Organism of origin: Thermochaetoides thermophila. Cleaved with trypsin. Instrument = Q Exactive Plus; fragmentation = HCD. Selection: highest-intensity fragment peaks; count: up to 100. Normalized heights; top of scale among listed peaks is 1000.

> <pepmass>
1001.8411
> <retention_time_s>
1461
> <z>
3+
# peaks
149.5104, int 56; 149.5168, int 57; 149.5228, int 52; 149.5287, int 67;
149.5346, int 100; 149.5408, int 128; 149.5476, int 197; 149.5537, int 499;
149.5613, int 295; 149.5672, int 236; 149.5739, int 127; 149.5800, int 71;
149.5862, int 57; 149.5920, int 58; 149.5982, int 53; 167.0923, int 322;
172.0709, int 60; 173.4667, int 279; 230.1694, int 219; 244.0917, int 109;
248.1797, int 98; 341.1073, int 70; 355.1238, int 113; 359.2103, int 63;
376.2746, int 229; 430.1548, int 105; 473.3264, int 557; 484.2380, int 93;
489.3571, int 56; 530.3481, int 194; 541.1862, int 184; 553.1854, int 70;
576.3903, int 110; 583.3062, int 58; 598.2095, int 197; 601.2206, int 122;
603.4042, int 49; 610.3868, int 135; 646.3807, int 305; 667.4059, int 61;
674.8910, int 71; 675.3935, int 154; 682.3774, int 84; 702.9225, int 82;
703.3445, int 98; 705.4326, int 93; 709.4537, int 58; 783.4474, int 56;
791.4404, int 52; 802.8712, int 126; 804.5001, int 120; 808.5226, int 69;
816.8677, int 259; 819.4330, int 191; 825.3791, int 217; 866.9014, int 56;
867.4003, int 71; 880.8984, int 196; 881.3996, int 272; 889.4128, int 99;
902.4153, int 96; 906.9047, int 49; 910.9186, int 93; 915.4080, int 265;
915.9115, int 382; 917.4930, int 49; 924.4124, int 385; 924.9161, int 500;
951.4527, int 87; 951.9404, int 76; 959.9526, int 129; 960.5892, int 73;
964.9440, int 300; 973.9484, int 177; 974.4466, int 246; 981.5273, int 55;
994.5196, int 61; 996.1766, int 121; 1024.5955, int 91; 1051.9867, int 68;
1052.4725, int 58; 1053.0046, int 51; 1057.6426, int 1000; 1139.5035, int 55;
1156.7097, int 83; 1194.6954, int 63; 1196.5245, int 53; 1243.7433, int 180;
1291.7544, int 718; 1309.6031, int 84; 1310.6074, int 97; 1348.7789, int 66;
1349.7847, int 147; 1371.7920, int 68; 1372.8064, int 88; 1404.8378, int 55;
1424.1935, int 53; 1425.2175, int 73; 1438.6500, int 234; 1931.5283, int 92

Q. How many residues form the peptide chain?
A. 23 residues.

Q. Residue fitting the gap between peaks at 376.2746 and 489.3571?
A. The two peaks differ by 113.0825; this matches leucine or isoleucine (L/I), residue mass 113.0841.

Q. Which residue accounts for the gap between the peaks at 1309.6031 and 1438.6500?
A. Subtraction gives 129.0469, which matches the residue mass of glutamate (E) (129.0426).

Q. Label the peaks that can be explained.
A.
* 376.27 = y1 +K[+229.1629]
* 489.36 = y2 +L
* 576.39 = y3 +S
* 705.43 = y4 +E
* 804.50 = y5 +V
* 960.59 = y7 +GV
* 1057.64 = y8 +P
* 1156.71 = y9 +V
* 1243.74 = y10 +S
* 1371.79 = y11 +Q
* 783.45 = y12^2+ +H[+57.0215]
* 359.21 = b1 +[+229.1629]-E
* 703.34 = b4 +NTE
* 889.41 = b6 +GE
* 1052.47 = b7 +Y
* 1139.50 = b8 +S
* 1196.52 = b9 +G
* 1309.60 = b10 +L
* 1438.65 = b11 +E
* 816.87 = b12^2+ +H[+57.0215]
* 880.90 = b13^2+ +Q
* 924.41 = b14^2+ +S
* 973.95 = b15^2+ +V
* 915.41 = b14-H2O^2+
* 964.94 = b15-H2O^2+
* 996.18 = prec-NH3^3+
* 230.17 = intact tag
* 881.40 = b13^2+ M+1
* 915.91 = b14-H2O^2+ M+1
* 924.92 = b14^2+ M+1
* 974.45 = b15^2+ M+1
* 1310.61 = b10 M+1
* 1372.81 = y11 M+1

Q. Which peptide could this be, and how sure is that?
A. [+229.1629]-ENTEGEYSGLEH[+57.0215]QSVPGVVESLK[+229.1629] (90%)

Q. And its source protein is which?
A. Isocitrate dehydrogenase [NAD] subunit 1, mitochondrial (CTHT_0055800, G0SC38, Chaetomium thermophilum), residues 174 to 196.

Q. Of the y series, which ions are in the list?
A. y1, y2, y3, y4, y5, y7, y8, y9, y10, y11 and y12.